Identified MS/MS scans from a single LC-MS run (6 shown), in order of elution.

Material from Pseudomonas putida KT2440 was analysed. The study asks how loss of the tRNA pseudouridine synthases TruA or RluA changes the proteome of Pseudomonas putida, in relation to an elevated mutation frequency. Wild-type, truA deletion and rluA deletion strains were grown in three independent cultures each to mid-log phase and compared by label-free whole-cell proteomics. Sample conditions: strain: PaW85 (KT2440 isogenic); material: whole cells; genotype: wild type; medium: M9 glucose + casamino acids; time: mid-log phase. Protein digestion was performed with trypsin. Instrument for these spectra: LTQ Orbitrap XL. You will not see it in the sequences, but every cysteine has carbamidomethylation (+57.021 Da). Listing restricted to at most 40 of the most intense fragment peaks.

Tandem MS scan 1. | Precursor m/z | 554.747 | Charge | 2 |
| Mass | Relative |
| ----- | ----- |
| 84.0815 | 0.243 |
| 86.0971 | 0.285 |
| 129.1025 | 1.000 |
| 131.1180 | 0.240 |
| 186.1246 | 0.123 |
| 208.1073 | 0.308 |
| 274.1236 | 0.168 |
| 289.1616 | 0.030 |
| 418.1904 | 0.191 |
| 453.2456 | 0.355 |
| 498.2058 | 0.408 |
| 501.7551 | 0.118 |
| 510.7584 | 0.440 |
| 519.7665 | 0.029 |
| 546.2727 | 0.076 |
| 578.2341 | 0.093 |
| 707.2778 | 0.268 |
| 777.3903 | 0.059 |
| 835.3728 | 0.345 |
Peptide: LCKECENR
Confidence: high
Not ruled out: none close
Matched intensity: 42%
From protein: ATP-dependent DEAD-box RNA helicase require for 50S ribosomal subunit biogenesis (srmB, Q88ED3)
Residues: 169-176
Protein's organism: Pseudomonas putida
Fragment assignments:
84.08  immonium K-NH3
86.10  immonium L/I
274.12  b2
289.16  y2
418.19  y6^2+
498.21  y7^2+
578.23  y4
707.28  y5
835.37  y6

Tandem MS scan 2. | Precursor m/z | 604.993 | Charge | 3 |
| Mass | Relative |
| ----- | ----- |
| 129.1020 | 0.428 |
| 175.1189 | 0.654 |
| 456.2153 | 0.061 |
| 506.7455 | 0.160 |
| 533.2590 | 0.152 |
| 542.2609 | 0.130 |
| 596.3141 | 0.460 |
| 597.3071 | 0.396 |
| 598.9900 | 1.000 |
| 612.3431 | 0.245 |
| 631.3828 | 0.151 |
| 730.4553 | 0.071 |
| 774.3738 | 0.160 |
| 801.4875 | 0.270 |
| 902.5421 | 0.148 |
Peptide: VRNSDTTHTAVASLGKR
Confidence: fairly high
Not ruled out: none close
Matched intensity: 71%
From protein: DNA repair protein RecN (recN, Q88DU0)
Residues: 509-525
Protein's organism: Pseudomonas putida
Fragment assignments:
175.12  y1
456.22  b8^2+
506.75  b9^2+
533.26  b10-H2O^2+
542.26  b10^2+
598.99  prec-H2O^3+
612.34  y12-H2O^2+
631.38  y6
730.46  y7
774.37  b7
801.49  y8
902.54  y9

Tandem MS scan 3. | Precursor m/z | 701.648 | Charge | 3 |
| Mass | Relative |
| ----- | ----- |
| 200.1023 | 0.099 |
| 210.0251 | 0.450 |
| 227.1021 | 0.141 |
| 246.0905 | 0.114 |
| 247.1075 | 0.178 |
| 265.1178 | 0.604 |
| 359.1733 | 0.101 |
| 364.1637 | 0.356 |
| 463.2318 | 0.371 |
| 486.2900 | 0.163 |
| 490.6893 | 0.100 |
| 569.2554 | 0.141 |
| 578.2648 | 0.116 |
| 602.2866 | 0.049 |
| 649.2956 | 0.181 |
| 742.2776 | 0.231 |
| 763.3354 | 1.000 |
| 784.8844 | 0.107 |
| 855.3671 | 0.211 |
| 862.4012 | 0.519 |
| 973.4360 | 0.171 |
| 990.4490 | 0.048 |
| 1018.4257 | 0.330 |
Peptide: EYPESTATYAQVNADVGCK
Confidence: fairly high
Not ruled out: none close
Matched intensity: 62%
From protein: Uncharacterized protein (PP_5463, A0A140FW12)
Residues: 77-95
Protein's organism: Pseudomonas putida
Fragment assignments:
200.10  int(AQ)
227.10  int(PE)
265.12  a2
364.16  y3
463.23  y4
578.26  y5
649.30  y6
763.34  y7
862.40  y8
973.44  y9-NH3
990.45  y9

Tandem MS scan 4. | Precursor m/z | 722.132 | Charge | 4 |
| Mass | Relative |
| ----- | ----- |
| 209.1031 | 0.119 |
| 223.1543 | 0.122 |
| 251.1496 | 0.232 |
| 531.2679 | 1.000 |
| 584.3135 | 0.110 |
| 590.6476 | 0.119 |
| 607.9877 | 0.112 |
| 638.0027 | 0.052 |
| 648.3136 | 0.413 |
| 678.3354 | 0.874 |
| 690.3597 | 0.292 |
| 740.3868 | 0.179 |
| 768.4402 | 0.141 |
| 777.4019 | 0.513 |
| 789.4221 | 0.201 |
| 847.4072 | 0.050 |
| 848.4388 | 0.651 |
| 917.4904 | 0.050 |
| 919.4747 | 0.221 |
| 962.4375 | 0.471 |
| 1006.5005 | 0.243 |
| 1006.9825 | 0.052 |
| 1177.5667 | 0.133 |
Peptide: TPHLLAIQSHVVFGHAGNSAAVFPMQR
Confidence: fairly high
Not ruled out: none close
Matched intensity: 65%
From protein: Pyridoxal kinase PdxY (pdxY, Q88C26)
Residues: 4-30
Protein's organism: Pseudomonas putida
Fragment assignments:
209.10  int(HA)
223.15  int(HL-CO)
251.15  int(HL)
531.27  y4
678.34  y5
777.40  y6
848.44  y7
919.47  y8
1006.50  y9
1177.57  y11

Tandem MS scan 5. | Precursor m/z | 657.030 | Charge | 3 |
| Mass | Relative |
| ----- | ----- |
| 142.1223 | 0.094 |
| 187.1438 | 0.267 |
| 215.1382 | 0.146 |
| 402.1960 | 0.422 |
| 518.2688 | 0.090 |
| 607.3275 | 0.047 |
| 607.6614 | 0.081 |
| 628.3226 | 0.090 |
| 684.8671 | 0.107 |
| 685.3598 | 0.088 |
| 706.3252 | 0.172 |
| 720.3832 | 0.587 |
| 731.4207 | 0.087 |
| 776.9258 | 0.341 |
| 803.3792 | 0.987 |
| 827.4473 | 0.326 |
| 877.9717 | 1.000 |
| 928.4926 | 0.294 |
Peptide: LTTTLAIYELELYNRR
Confidence: fairly high
Not ruled out: none close
Matched intensity: 60%
From protein: Outer membrane ferric siderophore receptor (PP_0267, Q88R67)
Residues: 517-532
Protein's organism: Pseudomonas putida
Fragment assignments:
187.14  a2
215.14  b2
628.32  y9^2+
684.87  y10^2+
720.38  y11^2+
776.93  y12^2+
827.45  y13^2+
877.97  y14^2+
928.49  y15^2+

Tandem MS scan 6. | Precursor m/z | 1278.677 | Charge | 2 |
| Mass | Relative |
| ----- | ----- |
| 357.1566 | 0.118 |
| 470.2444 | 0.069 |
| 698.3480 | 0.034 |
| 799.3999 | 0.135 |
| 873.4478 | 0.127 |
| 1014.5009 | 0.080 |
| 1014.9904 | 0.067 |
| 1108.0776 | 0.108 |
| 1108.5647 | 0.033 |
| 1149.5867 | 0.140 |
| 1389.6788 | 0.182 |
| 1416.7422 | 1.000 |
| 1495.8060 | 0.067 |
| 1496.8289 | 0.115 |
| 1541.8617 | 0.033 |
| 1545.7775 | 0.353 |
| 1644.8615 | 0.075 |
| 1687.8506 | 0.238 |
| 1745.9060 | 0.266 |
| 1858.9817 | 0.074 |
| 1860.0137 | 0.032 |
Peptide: VLEPGMALTVEPGIYIGADNQAVAK
Confidence: fairly high
Not ruled out: none close
Matched intensity: 75%
From protein: Xaa-Pro aminopeptidase (pepP, Q88CI1)
Residues: 374-398
Protein's organism: Pseudomonas putida
Fragment assignments:
357.16  int(PGMA)
470.24  int(PGMAL)
698.35  b7
799.40  y8-NH3
873.45  y9
1108.08  y22^2+
1149.59  y11
1416.74  y14
1545.78  y15
1644.86  y16
1745.91  y17
1858.98  y18